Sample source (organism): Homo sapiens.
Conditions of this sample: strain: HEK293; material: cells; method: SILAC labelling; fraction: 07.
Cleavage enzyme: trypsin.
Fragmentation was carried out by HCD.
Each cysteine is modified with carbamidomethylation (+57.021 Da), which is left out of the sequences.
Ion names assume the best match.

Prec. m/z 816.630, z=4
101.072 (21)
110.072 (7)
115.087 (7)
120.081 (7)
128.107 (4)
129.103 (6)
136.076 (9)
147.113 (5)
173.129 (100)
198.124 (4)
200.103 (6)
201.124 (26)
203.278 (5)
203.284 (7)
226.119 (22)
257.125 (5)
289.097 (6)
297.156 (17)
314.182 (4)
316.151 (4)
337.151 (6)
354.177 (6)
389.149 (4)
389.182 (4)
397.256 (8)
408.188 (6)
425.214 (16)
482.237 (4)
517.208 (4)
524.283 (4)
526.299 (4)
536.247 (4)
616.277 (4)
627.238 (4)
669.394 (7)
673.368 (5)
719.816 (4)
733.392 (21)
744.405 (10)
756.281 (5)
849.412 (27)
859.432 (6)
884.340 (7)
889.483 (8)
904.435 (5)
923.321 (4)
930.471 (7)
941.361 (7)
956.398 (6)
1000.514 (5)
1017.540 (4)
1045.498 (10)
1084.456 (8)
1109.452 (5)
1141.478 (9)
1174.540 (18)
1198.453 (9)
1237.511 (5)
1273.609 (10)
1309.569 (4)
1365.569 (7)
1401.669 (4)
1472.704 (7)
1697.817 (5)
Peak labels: y_1 at 147.11, y_3 at 397.26, y_4 at 526.30, y_5 at 673.37, y_6 at 744.41, y_7 at 859.43, y_8 at 930.47, y_9 at 1045.50, y_10 at 1174.54, y_11 at 1273.61, y_12 at 1401.67, y_13 at 1472.70, y_15 at 1697.82, y_15 2+ at 849.41, b_2 at 201.12, b_3 at 316.15, b_9 at 956.40, b_10 at 1084.46, b_11 at 1141.48, b_13 at 1309.57, y_1-H2O at 129.10, y_16-H2O 2+ at 904.44, a_2 at 173.13, QP-CO internal at 198.12, AQ internal at 200.10, QP internal at 226.12, QQ internal at 257.13, PAQ internal at 297.16, QQP internal at 354.18, PAQQ internal at 425.21, QQPQ internal at 482.24, PQAQV internal at 524.28, imm. Q at 101.07, imm. H at 110.07, imm. F at 120.08
Interpretation: TVDTDSHAEQGPAQQPQAQVEDADAFEHIK with an M+1 precursor - highly likely
Modifications: none
Calculated monoisotopic mass: 3261.4810 Da
Explained intensity: 70%
Bond coverage: 19 of 29
Protein: Midasin (MDN1, Q9NU22)
Protein positions: 5123-5152
Organism: Homo sapiens
Order taken from the database: T1-V2, T4-E9, P12-A13, P16-Q17, H28-I29